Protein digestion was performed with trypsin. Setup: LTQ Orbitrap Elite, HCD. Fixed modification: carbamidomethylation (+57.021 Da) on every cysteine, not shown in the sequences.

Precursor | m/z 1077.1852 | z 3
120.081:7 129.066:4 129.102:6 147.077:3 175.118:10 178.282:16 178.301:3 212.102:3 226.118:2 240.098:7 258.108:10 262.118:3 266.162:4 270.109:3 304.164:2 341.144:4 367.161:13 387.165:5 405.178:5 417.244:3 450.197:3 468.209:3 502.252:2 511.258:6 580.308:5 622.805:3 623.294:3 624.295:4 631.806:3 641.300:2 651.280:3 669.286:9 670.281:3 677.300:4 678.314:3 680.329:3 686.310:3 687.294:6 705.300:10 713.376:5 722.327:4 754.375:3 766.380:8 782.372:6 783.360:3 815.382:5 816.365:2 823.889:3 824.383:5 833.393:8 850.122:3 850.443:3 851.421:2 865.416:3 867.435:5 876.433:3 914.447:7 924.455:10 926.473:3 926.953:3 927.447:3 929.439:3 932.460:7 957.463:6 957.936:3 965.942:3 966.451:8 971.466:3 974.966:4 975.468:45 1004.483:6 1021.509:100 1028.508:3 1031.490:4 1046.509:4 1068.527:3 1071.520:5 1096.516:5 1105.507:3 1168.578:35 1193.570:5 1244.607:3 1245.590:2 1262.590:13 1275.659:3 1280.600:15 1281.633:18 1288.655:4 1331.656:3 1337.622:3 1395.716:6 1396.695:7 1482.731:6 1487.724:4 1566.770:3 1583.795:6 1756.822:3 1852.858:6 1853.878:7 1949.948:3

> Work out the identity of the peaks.
175.118 y1 +R | 304.164 y2 +E | 417.244 y3 +L | 580.308 y4 +Y | 766.380 y5 +W | 867.435 y6 +T | 924.455 y7 +G | 1021.509 y8 +P | 511.258 y8^2+ | 1168.578 y9 +F | 1395.716 y11 +NL | 1482.731 y12 +S | 1583.795 y13 +T | 1852.858 y16 +PGD | 926.953 y16^2+ | 1949.948 y17 +P | 975.468 y17^2+ | 1331.656 y23^2+ | 258.108 b2 +EQ | 405.178 b3 +F | 705.300 b5 +YH | 833.393 b6 +K | 932.460 b7 +V | 1046.509 b8 +N | 1193.570 b9 +F | 1280.600 b10 +S | 823.889 b14^2+ | 1031.490 b18^2+ | 1004.483 y8-NH3 | 502.252 y8-H2O^2+ | 1566.770 y13-NH3 | 966.451 y17-H2O^2+ | 240.098 b2-H2O | 387.165 b3-H2O | 687.294 b5-H2O | 815.382 b6-H2O | 816.365 b6-NH3 | 914.447 b7-H2O | 1028.508 b8-H2O | 1262.590 b10-H2O | 631.806 b10-H2O^2+ | 680.329 b11-H2O^2+ | 865.416 b15-H2O^2+ | 965.942 b17-H2O^2+ | 1096.516 b19-NH3^2+ | 677.300 a5 | 1071.520 prec-NH3^3+ | 262.118 int(NF) | 266.162 int(HK) | 270.109 int(PGD) | 367.161 int(PPGD) | 468.209 int(PPGDT) | 120.081 Imm-F | 927.447 y16^2+ 13C

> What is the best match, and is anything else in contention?
1. EQFYHKVNFSPPGDTSNLFPGTWYLER [near certain, 99%]